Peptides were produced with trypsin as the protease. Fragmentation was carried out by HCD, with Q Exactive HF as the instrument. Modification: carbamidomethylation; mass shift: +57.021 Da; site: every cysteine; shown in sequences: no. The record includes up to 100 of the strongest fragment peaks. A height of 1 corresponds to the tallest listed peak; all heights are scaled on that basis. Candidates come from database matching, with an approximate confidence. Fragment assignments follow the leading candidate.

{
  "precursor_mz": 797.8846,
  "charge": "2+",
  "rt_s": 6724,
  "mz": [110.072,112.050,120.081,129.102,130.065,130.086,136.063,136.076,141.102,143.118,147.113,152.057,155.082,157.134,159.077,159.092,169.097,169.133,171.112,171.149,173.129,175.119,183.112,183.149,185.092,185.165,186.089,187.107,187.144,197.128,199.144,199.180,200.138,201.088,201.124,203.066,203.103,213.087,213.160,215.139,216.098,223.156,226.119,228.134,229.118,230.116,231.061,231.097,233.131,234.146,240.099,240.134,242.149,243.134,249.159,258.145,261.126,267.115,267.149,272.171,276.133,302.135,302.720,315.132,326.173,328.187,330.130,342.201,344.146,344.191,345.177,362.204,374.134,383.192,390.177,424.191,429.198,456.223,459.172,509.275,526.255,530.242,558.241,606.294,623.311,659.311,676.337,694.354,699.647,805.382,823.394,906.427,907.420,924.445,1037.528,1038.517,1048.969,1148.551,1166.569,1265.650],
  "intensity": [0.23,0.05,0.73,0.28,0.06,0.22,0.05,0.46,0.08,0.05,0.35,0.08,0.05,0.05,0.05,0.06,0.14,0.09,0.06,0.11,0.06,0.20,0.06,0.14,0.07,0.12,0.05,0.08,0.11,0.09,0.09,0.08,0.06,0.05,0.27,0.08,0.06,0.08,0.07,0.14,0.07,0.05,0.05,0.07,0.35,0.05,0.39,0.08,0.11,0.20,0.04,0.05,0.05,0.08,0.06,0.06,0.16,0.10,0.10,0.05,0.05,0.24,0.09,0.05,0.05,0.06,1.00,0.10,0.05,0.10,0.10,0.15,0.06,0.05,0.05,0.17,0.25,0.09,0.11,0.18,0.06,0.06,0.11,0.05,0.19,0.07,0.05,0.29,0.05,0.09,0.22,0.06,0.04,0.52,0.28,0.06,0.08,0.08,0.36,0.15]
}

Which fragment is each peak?
120.081 = imm F, 129.102 = y1-H2O, 130.086 = y1-NH3, 147.113 = y1, 171.149 = VV-CO internal, 186.089 = AN internal, 187.144 = LT-CO internal, 197.128 = LT-H2O internal, 199.144 = VV internal, 201.088 = EA internal, 201.124 = VE-CO internal, 203.066 = a2, 203.103 = TE-CO internal, 213.087 = TE-H2O internal, 215.139 = LT internal, 216.098 = QS internal, 229.118 = VE internal, 231.061 = b2, 231.097 = TE internal, 234.146 = y2, 243.134 = EL internal, 276.133 = FQ internal, 302.135 = a3, 315.132 = EAN internal, 328.187 = VVE internal, 330.130 = b3, 342.201 = VEL internal, 344.191 = y3-H2O, 345.177 = y3-NH3, 362.204 = y3, 390.177 = NFQ internal, 429.198 = b4, 509.275 = y4, 558.241 = b5, 606.294 = y5-NH3, 623.311 = y5, 676.337 = y6-H2O, 694.354 = y6, 805.382 = y7-H2O, 823.394 = y7, 906.427 = y8-H2O, 907.420 = y8-NH3, 924.445 = y8, 1037.528 = y9, 1148.551 = y10-H2O, 1166.569 = y10, 1265.650 = y11

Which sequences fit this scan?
{"DDVVELTEANFQSK": "firm"}

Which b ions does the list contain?
b2, b3, b4 and b5.

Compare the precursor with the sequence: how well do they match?
Since the calculated m/z is 797.8834, the error works out to +1.5 ppm.